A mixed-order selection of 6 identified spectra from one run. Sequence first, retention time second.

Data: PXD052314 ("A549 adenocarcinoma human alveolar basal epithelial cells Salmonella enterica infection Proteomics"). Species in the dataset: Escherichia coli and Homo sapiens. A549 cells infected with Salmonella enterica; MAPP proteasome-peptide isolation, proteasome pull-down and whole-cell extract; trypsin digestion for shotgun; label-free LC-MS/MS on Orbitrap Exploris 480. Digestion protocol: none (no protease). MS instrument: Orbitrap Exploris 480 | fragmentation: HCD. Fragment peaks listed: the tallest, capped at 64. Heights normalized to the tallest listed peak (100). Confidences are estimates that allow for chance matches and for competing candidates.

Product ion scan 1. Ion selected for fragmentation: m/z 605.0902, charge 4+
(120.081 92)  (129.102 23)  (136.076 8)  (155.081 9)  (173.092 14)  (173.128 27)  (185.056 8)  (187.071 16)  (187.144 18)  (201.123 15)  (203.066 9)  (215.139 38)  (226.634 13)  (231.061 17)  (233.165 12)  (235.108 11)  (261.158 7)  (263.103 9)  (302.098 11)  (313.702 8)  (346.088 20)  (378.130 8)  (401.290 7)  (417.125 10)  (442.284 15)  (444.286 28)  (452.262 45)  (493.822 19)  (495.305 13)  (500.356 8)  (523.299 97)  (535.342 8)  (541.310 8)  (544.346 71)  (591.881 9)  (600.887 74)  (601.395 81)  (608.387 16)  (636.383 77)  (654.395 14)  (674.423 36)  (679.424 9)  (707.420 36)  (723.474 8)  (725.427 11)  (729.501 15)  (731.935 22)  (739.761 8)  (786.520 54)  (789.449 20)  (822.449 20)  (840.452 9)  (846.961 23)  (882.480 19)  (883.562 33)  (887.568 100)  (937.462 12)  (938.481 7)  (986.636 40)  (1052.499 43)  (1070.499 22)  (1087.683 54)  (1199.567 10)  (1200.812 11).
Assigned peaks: {"y3 +RLL": 401.290, "y4 +V": 500.356, "y6 +KT": 729.501, "y7 +G": 786.520, "y8 +T": 887.568, "y8++": 444.286, "y9 +V": 986.636, "y9++": 493.822, "y10 +T": 1087.683, "y10++": 544.346, "y11++ +L": 600.887, "y12++ +F": 674.423, "y13++ +D": 731.935, "y14++ +D": 789.449, "y15++ +D": 846.961, "y16++ +A": 882.480, "y20+++": 739.761, "b5": 541.310, "b6 +L": 654.395, "b7 +A": 725.427, "b8 +D": 840.452, "y10-H2O++": 535.342, "y11-H2O++": 591.881, "b4-H2O": 452.262, "b4-H2O++": 226.634, "b5-H2O": 523.299, "b6-H2O": 636.383, "b7-H2O": 707.420, "b8-H2O": 822.449, "b10-H2O": 1052.499, "b11-H2O": 1199.567, "a2": 173.092, "TV-CO internal": 173.128, "AD internal": 187.071, "LT-CO internal": 187.144, "TV internal": 201.123, "DD-CO internal": 203.066, "LT internal": 215.139, "DD internal": 231.061, "FL-CO internal": 233.165, "DF-CO internal": 235.108, "FL internal": 261.158, "DF internal": 263.103, "ADD internal": 302.098, "DDD internal": 346.088, "DDF internal": 378.130, "ADDD internal": 417.125, "immonium F": 120.081, "y11++ 13C": 601.395}
Call: EALRALADDDFLTVTGKTVRLL
Confidence: near certain
Eluted at 81.9 min

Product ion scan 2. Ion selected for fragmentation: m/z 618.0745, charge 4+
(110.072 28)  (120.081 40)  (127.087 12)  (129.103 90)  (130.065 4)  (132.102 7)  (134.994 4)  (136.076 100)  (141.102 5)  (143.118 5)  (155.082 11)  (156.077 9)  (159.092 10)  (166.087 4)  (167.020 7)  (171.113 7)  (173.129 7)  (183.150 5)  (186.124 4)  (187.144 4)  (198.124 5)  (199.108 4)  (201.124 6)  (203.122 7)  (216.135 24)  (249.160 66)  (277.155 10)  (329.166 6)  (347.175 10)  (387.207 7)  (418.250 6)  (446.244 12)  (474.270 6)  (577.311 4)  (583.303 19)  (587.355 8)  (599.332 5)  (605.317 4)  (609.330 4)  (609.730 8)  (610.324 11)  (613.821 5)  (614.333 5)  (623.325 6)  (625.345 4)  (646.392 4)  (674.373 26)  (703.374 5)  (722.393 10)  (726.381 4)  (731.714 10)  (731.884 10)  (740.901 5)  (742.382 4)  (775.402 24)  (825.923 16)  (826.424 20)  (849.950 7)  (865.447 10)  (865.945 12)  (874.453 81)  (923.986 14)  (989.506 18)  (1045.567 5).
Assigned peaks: {"y1 +F": 166.087, "y5": 625.345, "y10++": 610.324, "y11++ +K": 674.373, "y12++ +D": 731.884, "y13++ +S": 775.402, "y14++ +T": 825.923, "y15++ +P": 874.453, "y15+++": 583.303, "y16++ +V": 923.986, "y17++ +M": 989.506, "y19+++ +SK": 731.714, "y20++++ +I": 577.311, "b2 +YI": 277.155, "b5 +SKM": 623.325, "b6 +V": 722.393, "y15-H2O++": 865.447, "y15-NH3++": 865.945, "b4-H2O": 474.270, "b5-H2O": 605.317, "a2": 249.160, "parent-NH3++++": 613.821, "PT-CO internal": 171.113, "IS-CO internal": 173.129, "KG internal": 186.124, "SK-H2O internal": 198.124, "PT internal": 199.108, "IS internal": 201.124, "SK internal": 216.135, "SKM-H2O internal": 329.166, "SKM internal": 347.175, "SKMV internal": 446.244, "immonium F": 120.081, "immonium Y": 136.076, "y14++ 13C": 826.424}
Call: YISKMVPTSDKGRFYAFGRVF
Confidence: near certain
Eluted at 59.9 min

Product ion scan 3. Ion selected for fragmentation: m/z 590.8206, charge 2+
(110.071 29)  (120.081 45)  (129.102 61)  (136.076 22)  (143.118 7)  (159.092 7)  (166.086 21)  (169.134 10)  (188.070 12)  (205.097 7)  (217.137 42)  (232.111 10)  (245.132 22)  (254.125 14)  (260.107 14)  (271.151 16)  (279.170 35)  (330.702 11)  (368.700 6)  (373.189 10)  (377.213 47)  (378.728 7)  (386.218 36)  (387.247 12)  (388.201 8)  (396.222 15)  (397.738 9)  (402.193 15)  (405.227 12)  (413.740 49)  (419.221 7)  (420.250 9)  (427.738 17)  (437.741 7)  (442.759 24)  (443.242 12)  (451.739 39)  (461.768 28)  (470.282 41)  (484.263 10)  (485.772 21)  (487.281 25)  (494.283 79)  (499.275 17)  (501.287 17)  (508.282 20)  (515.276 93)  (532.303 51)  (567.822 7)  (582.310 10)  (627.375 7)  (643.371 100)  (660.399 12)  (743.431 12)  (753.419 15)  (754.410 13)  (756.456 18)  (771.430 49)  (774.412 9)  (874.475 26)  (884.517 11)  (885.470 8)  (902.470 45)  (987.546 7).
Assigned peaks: {"y1 +F": 166.086, "y2 +L": 279.170, "b2 +NR": 271.151, "b3 +M": 402.193, "b4 +L": 515.276, "b5 +K": 643.371, "b6 +Q": 771.430, "b6++": 386.218, "b7 +M": 902.470, "b7++": 451.739, "b8++ +L": 508.282, "b2-NH3": 254.125, "b6-H2O": 753.419, "b6-NH3": 754.410, "b6-H2O++": 377.213, "b8-H2O++": 499.275, "a4": 487.281, "a6": 743.431, "a7": 874.475, "parent-NH3++": 582.310, "ML-CO internal": 217.137, "QM-CO internal": 232.111, "ML internal": 245.132, "QM internal": 260.107, "QML internal": 373.189, "KQM internal": 388.201, "MLKQ internal": 501.287, "immonium F": 120.081}
Call: NRMLKQMLF
Confidence: near certain
Eluted at 52.6 min

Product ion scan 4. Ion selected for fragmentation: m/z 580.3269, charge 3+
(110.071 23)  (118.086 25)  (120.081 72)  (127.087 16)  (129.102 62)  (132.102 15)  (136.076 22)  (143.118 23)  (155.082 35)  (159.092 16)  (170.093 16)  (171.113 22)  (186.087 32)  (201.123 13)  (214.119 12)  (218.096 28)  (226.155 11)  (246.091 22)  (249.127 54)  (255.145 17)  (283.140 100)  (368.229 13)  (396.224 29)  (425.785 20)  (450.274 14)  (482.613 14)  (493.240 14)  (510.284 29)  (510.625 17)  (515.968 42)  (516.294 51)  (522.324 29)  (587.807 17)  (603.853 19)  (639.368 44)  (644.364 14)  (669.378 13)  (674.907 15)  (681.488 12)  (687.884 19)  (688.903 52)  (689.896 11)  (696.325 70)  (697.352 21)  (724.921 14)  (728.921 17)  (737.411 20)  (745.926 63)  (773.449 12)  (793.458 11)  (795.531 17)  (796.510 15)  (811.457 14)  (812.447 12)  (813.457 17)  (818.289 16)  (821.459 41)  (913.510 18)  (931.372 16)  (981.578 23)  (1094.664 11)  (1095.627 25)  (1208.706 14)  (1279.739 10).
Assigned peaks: {"y1 +V": 118.086, "y2 +M": 249.127, "y9++": 522.324, "y13++": 728.921, "y15++ +GQ": 821.459, "b2 +PG": 155.082, "b3 +Q": 283.140, "b4 +L": 396.224, "b7 +NAD": 696.325, "b11++": 603.853, "b12++ +A": 639.368, "b13++ +V": 688.903, "b14++ +N": 745.926, "y15-H2O++": 812.447, "b5-NH3": 493.240, "b14-NH3++": 737.411, "a2": 127.087, "a3": 255.145, "a4": 368.229, "AV-CO internal": 143.118, "AV internal": 171.113, "GQ internal": 186.087, "VN internal": 214.119, "NM-CO internal": 218.096, "NM internal": 246.091}
Call: PGQLNADLRKLAVNMV
Confidence: near certain
Eluted at 67.8 min

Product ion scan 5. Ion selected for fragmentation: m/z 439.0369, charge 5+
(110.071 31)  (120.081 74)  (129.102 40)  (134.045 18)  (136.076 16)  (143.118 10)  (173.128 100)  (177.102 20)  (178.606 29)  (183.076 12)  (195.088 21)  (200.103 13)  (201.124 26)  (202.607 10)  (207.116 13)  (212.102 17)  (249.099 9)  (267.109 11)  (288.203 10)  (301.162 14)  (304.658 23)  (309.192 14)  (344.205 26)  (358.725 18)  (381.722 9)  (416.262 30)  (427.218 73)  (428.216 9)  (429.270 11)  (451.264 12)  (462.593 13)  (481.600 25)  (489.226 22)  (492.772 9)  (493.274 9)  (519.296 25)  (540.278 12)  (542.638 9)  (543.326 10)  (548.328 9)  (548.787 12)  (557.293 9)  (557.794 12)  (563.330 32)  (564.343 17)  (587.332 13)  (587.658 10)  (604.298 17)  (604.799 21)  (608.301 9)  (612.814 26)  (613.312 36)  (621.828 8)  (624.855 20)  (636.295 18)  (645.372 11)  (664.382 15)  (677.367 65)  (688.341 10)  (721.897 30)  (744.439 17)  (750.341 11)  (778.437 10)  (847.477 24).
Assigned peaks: {"y7++": 429.270, "y9++ +LD": 543.326, "y10++ +Y": 624.855, "y11+++ +H": 462.593, "y12++ +G": 721.897, "y12+++": 481.600, "y13++ +I": 778.437, "y13+++": 519.296, "y15+++ +GF": 587.332, "b3 +GRS": 301.162, "b5 +MG": 489.226, "b6 +F": 636.295, "a6": 608.301, "immonium H": 110.071, "immonium F": 120.081, "immonium Y": 136.076}
Call: GRSMGFIGHYLDQKRLKQG
Confidence: near certain
Eluted at 42.4 min

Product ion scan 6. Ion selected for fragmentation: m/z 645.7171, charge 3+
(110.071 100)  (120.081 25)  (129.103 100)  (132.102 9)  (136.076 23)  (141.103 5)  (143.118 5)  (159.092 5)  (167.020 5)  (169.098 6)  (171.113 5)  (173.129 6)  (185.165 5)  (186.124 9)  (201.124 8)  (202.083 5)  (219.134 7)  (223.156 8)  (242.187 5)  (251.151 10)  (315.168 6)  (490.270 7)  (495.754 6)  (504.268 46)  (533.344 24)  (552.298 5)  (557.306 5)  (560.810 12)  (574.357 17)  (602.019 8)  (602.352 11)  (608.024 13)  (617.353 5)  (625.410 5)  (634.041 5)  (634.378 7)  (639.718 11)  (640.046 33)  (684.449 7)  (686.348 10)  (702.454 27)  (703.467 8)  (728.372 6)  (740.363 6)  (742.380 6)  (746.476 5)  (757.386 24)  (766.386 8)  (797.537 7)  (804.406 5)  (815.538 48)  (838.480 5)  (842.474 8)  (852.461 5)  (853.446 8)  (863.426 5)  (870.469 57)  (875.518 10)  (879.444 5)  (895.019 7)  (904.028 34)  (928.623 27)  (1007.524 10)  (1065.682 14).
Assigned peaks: {"y1 +L": 132.102, "y2 +S": 219.134, "y6": 574.357, "y7 +K": 702.454, "y8 +I": 815.538, "y9 +I": 928.623, "y10 +H": 1065.682, "y10++": 533.344, "y12++ +AI": 625.410, "y17++": 875.518, "y18++ +G": 904.028, "b2 +KG": 186.124, "b6": 557.306, "b7 +E": 686.348, "b8 +A": 757.386, "b9 +I": 870.469, "b10 +H": 1007.524, "b10++": 504.268, "b11++ +I": 560.810, "b12++ +I": 617.353, "y2-H2O": 201.124, "y4-H2O": 315.168, "y7-H2O": 684.449, "y18-H2O++": 895.019, "b2-NH3": 169.098, "b8-NH3": 740.363, "b9-H2O": 852.461, "b9-NH3": 853.446, "b10-NH3++": 495.754, "b11-NH3++": 552.298, "a9": 842.474, "parent-H2O+++": 639.718, "parent-NH3+++": 640.046, "LG-CO internal": 143.118, "LG internal": 171.113, "GSG internal": 202.083, "IH-CO internal": 223.156, "IK internal": 242.187, "IH internal": 251.151, "immonium H": 110.071}
Call: KGSGNLEAIHIIKKLGGSL
Confidence: near certain
Eluted at 58.5 min